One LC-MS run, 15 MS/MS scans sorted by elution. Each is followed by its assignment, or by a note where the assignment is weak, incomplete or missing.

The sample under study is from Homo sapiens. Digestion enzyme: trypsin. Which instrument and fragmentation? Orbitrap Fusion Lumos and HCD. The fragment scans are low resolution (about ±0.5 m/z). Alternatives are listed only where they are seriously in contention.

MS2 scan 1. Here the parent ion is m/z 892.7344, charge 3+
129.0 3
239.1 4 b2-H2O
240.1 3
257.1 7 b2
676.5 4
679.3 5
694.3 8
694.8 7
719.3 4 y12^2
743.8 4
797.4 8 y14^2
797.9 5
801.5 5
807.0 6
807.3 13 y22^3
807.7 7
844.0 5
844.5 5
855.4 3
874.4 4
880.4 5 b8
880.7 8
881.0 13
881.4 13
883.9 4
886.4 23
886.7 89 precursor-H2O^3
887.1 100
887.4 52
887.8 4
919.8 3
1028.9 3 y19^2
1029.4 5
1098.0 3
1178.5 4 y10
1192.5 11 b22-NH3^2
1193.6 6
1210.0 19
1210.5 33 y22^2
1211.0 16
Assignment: QQPQHSSSSN(deam)GVKMENDESAKEEK with an M+1 precursor
Assignment confidence: 85%
Not ruled out: nothing close

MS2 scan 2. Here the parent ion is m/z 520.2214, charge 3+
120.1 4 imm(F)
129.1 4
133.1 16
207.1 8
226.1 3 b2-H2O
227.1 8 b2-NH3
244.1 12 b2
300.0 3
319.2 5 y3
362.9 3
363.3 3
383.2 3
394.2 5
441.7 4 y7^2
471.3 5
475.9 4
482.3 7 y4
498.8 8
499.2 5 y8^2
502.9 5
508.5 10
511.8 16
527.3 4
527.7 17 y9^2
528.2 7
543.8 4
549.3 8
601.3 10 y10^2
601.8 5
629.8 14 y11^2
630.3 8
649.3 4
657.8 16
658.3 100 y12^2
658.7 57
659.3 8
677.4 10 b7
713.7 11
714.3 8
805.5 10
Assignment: DQGGFGDRN(deam)EYGSR
Assignment confidence: 90%
Not ruled out: nothing close

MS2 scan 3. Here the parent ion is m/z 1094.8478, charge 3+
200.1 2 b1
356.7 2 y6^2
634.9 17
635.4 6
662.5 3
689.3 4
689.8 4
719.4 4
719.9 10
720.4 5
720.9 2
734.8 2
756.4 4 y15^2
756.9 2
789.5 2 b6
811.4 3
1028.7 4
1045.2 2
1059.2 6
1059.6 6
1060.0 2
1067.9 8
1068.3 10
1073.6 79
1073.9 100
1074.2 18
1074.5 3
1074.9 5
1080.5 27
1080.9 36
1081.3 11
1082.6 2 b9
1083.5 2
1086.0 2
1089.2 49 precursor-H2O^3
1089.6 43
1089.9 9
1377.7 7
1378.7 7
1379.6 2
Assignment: (carb)-RPQYSNPPVQGEVM(ox)EGADNQGAGEQGRPVR
Assignment confidence: 35%
Not ruled out: nothing close

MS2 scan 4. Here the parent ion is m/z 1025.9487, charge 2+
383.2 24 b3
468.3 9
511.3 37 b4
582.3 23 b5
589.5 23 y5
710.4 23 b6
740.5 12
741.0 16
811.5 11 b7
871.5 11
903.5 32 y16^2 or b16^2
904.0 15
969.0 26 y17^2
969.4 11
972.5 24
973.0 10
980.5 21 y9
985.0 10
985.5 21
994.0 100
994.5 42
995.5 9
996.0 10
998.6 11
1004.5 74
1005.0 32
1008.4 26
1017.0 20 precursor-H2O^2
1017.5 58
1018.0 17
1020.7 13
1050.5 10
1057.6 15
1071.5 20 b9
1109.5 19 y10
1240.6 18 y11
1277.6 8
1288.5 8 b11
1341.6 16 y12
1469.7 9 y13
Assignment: (carb)-AMHQAQTMEGC(cam)SSPM(ox)VVK
Assignment confidence: 90%
Not ruled out: nothing close

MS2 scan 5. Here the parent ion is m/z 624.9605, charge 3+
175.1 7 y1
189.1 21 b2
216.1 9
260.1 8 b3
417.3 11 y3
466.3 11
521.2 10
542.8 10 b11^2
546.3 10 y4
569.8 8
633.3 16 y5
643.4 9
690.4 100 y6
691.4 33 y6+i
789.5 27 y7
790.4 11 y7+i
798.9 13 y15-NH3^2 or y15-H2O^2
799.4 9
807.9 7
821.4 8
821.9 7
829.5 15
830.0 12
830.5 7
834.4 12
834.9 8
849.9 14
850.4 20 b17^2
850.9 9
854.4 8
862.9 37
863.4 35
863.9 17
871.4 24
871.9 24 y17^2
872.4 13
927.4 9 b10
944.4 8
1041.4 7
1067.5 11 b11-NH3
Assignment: MGAGLGHGMDR(cit)VGSEIER
Assignment confidence: 90%
Not ruled out: nothing close

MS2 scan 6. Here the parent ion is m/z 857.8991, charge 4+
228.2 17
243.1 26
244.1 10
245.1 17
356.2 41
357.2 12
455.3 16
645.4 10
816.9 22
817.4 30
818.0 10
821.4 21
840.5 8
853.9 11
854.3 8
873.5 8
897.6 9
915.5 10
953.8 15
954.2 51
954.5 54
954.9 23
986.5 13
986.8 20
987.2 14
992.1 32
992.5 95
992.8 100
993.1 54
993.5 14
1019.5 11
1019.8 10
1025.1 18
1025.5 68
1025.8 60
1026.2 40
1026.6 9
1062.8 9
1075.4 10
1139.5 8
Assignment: no reliable match

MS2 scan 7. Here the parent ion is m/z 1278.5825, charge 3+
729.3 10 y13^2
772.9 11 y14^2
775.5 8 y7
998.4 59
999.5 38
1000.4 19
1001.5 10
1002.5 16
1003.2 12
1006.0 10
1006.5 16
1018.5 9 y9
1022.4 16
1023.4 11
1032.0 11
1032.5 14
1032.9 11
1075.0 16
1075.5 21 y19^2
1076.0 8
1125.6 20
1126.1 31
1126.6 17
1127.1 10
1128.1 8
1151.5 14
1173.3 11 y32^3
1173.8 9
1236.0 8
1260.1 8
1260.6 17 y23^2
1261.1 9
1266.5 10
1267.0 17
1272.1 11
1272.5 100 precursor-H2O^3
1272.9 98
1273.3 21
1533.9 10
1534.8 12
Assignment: EGETQGVAFEHESPADFQNSQSPVQDQDKSQLSGR with an M+1 precursor
Assignment confidence: 60%
Not ruled out: nothing close

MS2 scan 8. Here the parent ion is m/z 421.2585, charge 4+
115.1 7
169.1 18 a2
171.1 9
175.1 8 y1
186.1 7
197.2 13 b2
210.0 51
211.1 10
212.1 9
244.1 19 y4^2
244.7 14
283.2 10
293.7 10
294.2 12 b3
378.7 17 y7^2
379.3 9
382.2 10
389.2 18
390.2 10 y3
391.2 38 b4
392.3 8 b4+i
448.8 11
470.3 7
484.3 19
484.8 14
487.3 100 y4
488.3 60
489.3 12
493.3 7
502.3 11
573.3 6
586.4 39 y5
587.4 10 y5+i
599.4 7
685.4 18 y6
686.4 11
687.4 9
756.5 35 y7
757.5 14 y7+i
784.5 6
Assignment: VPPPPPIARAVVPSKR with an M+1 precursor
Assignment confidence: 90%
Not ruled out: nothing close

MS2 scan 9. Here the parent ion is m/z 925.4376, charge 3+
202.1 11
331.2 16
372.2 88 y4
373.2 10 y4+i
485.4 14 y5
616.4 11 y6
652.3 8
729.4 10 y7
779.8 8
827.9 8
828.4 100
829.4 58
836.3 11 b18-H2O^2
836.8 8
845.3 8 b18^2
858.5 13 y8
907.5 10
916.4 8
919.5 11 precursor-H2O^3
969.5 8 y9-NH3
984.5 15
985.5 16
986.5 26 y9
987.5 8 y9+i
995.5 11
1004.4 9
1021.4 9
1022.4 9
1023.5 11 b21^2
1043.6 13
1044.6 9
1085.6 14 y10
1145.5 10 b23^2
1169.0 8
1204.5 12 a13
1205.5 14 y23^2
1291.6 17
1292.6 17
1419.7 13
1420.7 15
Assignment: GGPPGQFHDN(-nh3)ANGGQNGTVQEIMIPAGK
Assignment confidence: 15%
Not ruled out: GGPPGQFHDNAN(-nh3)GGQNGTVQEIMIPAGK, probability 5%; GGPPGQFHDNANGGQN(-nh3)GTVQEIMIPAGK, probability 5%

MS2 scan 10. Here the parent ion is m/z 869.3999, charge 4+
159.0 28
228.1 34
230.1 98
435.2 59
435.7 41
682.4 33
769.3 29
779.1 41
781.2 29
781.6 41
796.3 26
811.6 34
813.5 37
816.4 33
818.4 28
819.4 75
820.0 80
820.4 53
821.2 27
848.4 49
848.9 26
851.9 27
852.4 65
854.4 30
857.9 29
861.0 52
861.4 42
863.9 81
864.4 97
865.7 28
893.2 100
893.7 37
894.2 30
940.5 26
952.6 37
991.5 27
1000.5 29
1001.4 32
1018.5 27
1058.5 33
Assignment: no confident match

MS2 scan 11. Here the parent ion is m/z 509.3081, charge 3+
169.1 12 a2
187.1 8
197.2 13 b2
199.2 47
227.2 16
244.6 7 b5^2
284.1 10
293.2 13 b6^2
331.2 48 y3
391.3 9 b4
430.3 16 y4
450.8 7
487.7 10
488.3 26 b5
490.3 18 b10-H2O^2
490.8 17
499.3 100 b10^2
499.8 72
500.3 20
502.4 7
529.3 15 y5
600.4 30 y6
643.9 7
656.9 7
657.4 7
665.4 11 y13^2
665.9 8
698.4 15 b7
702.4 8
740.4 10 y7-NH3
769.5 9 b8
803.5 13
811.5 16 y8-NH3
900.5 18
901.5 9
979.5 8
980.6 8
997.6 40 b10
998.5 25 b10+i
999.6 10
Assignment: VPPPPPIAR(cit)AVVPSK
Assignment confidence: 90%
Not ruled out: nothing close

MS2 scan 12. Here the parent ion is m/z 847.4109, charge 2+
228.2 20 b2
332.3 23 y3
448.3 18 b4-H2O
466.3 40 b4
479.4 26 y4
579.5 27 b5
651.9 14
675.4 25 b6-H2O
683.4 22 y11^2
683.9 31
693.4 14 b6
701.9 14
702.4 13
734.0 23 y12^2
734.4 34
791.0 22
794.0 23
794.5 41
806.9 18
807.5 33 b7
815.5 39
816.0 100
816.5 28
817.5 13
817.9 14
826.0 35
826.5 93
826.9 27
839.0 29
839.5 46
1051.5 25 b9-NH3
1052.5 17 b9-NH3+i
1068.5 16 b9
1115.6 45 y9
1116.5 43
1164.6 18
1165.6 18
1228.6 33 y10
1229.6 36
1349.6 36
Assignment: (carb)-AITHLNNNFM(ox)FGQK
Assignment confidence: 75%
Not ruled out: nothing close

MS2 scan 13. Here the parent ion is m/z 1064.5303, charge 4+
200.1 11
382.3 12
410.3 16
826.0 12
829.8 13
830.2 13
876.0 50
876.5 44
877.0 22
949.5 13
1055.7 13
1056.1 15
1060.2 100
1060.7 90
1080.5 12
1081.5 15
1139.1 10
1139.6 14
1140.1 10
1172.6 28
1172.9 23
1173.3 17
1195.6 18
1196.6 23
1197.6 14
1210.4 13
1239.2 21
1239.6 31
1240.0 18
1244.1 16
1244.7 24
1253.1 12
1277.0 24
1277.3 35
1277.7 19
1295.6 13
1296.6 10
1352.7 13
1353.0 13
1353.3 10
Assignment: no peptide assigned

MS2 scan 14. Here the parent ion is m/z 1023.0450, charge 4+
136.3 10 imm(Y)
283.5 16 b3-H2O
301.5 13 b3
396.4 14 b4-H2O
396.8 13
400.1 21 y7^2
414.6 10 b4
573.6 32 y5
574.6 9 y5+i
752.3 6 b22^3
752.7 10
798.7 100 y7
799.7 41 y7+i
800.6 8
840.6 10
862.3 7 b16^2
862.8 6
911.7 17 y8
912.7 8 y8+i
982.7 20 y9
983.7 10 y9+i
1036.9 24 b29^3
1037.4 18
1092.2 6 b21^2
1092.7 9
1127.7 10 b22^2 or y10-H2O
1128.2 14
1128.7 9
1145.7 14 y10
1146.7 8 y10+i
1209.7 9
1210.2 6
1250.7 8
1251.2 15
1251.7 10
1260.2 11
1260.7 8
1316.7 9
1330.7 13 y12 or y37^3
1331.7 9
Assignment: (carb)-GVTIPYRPKPSSSPVIFAGGQAYTIQGQYAIPQPDLTK
Assignment confidence: 30%
Not ruled out: nothing close

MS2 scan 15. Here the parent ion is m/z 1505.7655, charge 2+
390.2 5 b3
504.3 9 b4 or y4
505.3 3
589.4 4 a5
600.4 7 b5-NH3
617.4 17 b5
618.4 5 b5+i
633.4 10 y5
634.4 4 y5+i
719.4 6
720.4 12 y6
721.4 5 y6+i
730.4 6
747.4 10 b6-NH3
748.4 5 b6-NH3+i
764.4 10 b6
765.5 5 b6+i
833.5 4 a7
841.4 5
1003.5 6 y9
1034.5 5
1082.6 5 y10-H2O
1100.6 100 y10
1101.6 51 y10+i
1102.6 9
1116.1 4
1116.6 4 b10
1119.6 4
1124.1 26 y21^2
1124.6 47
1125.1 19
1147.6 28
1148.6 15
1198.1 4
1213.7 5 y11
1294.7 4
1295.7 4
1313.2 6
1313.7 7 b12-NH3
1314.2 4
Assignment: NFQNIFPPSATLH(ox)LSNIPPSVSEEDLK
Assignment confidence: 35%
Not ruled out: nothing close